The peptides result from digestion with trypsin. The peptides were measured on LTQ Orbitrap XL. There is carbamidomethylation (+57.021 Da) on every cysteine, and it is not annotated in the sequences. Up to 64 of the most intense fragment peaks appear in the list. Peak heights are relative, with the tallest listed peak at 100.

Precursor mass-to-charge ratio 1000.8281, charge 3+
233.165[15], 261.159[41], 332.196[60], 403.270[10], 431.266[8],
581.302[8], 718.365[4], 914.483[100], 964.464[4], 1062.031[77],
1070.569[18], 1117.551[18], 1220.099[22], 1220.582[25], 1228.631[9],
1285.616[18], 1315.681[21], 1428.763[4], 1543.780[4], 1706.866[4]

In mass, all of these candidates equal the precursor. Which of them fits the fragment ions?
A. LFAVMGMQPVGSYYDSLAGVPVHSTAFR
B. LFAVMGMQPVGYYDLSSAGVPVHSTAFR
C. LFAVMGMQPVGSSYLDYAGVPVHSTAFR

Pick B, LFAVMGMQPVGYYDLSSAGVPVHSTAFR. Match counts for b and y ions: 10 for A, 15 for B and 10 for C.

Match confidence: 99%
Peak annotations: a2 (233.165) | b2 (261.159) | b3 (332.196) | a4 (403.270) | b4 (431.266) | y5 (581.302) | y6 (718.365) | y8 (914.483) | y20++ (1062.031) | y10 (1070.569) | y21-NH3++ (1117.551) | y23++ (1220.099) | y12 (1228.631) | y24++ (1285.616) | y13 (1315.681) | y14 (1428.763) | y15 (1543.780) | y16 (1706.866)